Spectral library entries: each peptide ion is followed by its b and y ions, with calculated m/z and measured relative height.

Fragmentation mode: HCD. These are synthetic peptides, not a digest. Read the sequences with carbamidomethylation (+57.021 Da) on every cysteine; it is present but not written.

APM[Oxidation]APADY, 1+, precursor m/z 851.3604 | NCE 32
169.097 32 b2
297.108 15 y2
316.133 62 b3
368.145 5 y3
387.170 62 b4
465.198 100 y4
484.222 9 b5
536.235 28 y5
555.260 5 b6
670.286 9 b7
780.323 8 y7

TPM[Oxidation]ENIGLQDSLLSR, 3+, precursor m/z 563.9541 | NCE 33
175.119 31 y1
199.108 4 b2
262.151 25 y2
346.143 2 b3
375.235 47 y3
409.722 2 y7(2+)
475.186 8 b4
488.319 26 y4
575.351 64 y5
589.229 48 b5
690.378 100 y6
702.313 14 b6
759.334 46 b7
818.437 51 y7
872.418 8 b8
931.521 8 y8
988.542 6 y9

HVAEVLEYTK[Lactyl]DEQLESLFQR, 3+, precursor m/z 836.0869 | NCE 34
175.119 47 y1
219.111 4 b4(2+)
237.135 26 b2
303.178 17 y2
308.172 6 b3
437.214 26 b4
450.246 47 y3
536.283 40 b5
563.330 19 y4
649.367 35 b6
650.362 72 y5
679.335 7 b11(2+)
778.409 71 b7
779.405 100 y6
892.489 54 y7
941.473 41 b8
1020.547 31 y8
1042.520 23 b9
1149.590 23 y9
1264.617 42 y10
1357.663 9 b11
1464.733 11 y11
1486.706 6 b12
1565.781 9 y12
1614.765 6 b13